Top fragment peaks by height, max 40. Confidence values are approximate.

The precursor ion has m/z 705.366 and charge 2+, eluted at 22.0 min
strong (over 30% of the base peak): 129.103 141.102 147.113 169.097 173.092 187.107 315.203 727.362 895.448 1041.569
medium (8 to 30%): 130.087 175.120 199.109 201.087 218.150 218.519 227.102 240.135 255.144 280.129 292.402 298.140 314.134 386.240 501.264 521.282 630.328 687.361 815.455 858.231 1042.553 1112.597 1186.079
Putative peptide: EAPAPEKETAAPAK
Posterior probability: 0.99
Formula: C61H100N16O22 | Bonds covered: 9 of 13 | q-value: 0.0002 | Neutral mass: 1408.717 Da | Stretches of unproven order: E1-A2, P5-E6, E8-A10
Ion assignments:
129.103: y1-H2O+
130.087: y1-NH3+
141.102: internal AP-CO
147.113: y1+
169.097: internal AP
173.092: a2+
199.109: internal PE-CO
201.087: b2+
218.150: y2+
227.102: internal PE
240.135: internal APA
280.129: b3-H2O+
298.140: b3+
315.203: y3+
386.240: y4+
521.282: y10++
687.361: y7+
815.455: y8+
1112.597: y11+

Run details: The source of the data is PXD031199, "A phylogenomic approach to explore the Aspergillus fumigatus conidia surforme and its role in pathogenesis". The sample was digested using trypsin. Measurements were performed with Q Exactive HF as the instrument.